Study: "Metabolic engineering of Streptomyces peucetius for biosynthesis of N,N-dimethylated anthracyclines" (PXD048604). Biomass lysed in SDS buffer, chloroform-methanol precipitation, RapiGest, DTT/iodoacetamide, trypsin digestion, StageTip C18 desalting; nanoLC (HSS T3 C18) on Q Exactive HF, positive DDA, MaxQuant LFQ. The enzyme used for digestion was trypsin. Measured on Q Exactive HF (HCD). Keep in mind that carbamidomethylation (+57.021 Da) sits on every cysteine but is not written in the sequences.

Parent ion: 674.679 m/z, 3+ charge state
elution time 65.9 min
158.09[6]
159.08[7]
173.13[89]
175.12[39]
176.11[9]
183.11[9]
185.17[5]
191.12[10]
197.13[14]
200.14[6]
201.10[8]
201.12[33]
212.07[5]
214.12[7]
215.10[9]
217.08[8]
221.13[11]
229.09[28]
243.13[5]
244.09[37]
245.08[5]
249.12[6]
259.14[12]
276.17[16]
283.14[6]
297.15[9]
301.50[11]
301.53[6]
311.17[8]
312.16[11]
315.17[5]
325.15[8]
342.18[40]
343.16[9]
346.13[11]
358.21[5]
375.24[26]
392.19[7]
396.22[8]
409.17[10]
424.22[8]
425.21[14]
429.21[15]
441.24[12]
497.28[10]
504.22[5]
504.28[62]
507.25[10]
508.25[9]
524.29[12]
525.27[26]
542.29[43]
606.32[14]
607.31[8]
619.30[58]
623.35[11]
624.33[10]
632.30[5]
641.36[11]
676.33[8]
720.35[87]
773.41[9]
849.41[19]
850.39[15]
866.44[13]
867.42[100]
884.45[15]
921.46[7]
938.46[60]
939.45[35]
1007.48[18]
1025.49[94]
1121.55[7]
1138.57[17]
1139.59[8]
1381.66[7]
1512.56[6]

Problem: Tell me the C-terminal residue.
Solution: Arginine [R].

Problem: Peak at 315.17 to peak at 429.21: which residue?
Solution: Measured gap 114.04 versus residue mass 114.04: a match to asparagine (N).

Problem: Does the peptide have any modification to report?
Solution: None.

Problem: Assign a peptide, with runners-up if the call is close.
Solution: TVNNLVDQLSAFTDEVTR
Certainty: 0.99

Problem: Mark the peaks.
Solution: 158.09 (y1-NH3), 159.08 (int(SA)), 173.13 (a2), 175.12 (y1), 183.11 (b2-H2O), 201.12 (b2), 214.12 (int(VN)), 215.10 (int(VD)), 217.08 (int(TD)), 229.09 (int(NN)), 244.09 (int(DQ)), 245.08 (int(DE)), 259.14 (y2-NH3), 276.17 (y2), 297.15 (b3-H2O), 315.17 (b3), 342.18 (int(NNL)), 343.16 (int(VDQ)), 375.24 (y3), 425.21 (y7-H2O^2), 429.21 (b4), 441.24 (int(VNNL)), 504.28 (y4), 524.29 (b5-H2O), 525.27 (b5-NH3), 542.29 (b5), 619.30 (y5), 623.35 (b6-H2O), 624.33 (b6-NH3), 641.36 (b6), 720.35 (y6), 849.41 (y7-H2O), 850.39 (y7-NH3), 866.44 (b8-H2O), 867.42 (y7), 884.45 (b8), 938.46 (y8), 1007.48 (y9-H2O), 1025.49 (y9), 1121.55 (y10-NH3), 1138.57 (y10), 1381.66 (y12)

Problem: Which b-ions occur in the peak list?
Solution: b2, b3, b4, b5, b6 and b8.

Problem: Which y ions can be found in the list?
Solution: y1, y2, y3, y4, y5, y6, y7, y8, y9, y10 and y12.

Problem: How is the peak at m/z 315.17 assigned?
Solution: m/z 315.17 corresponds to b3, i.e. the first 3 residues (TVN), charge 1+.